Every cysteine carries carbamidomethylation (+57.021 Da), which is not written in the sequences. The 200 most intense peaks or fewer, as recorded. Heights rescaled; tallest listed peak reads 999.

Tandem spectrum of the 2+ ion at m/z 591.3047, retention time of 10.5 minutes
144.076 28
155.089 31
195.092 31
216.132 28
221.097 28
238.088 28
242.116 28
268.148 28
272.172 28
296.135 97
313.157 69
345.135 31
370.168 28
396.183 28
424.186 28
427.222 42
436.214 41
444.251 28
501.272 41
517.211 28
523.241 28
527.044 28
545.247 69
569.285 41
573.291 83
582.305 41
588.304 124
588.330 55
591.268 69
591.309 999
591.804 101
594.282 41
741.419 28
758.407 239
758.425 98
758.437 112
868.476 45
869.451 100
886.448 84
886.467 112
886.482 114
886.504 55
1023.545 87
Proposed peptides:
1) TGHQGISGPATR (0.99)
Mods: none
Molecular formula: C48H80N18O17
Calculated mass: 1180.5949 Da
Mass error: -0.0 ppm
Explained intensity: 23%
Backbone bonds with an ion: 5 of 11
Order taken from the database: T1-H3, G5-I6, P9-R12
Fragment matches:
ion	m/z
y4	444.251
y5	501.272
y6	588.304
y8	758.407
y9	886.467
b3	296.135
b4	424.186
y4-NH3	427.222
y9-NH3	869.451

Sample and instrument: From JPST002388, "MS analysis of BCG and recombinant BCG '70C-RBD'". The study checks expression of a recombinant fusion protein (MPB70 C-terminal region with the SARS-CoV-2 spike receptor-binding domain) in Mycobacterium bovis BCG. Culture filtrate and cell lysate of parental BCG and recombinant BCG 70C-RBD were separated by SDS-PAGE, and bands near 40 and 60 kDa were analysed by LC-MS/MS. Conditions of this sample: organism: Mycobacterium bovis BCG; medium: Sauton medium; extract: SDS-PAGE gel band, in-gel trypsin digest. Digestion of the proteins employed trypsin. Instrument used: TripleTOF 5600.